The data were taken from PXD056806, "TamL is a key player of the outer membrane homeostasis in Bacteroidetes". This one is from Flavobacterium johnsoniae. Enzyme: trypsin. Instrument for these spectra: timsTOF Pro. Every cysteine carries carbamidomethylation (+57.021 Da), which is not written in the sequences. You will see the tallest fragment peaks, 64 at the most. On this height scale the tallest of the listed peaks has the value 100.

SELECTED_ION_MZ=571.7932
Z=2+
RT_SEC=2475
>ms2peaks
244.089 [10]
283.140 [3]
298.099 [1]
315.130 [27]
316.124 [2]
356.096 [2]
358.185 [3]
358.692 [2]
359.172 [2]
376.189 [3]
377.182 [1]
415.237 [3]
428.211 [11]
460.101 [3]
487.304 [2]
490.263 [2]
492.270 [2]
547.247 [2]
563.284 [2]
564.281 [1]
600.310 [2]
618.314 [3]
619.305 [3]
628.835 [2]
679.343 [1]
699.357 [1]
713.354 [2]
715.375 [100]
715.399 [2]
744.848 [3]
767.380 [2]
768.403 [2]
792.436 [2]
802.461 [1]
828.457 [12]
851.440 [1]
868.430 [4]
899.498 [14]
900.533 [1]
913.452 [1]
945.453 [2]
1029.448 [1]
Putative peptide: DQALPGASVER (confident)
Molecular formula: C47H79N15O18
Precursor mass error: -0.8 ppm
Precursor neutral mass: 1141.572 Da
Specificity: one end was not made by the enzyme
Peak identities: 244.089 is b2; 298.099 is b3-NH3; 315.130 is b3; 358.185 is y7(2+); 428.211 is b4; 490.263 is y4; 563.284 is precursor-NH3(2+); 564.281 is b6-H2O; 600.310 is y6-H2O; 618.314 is y6; 715.375 is y7; 828.457 is y8; 899.498 is y9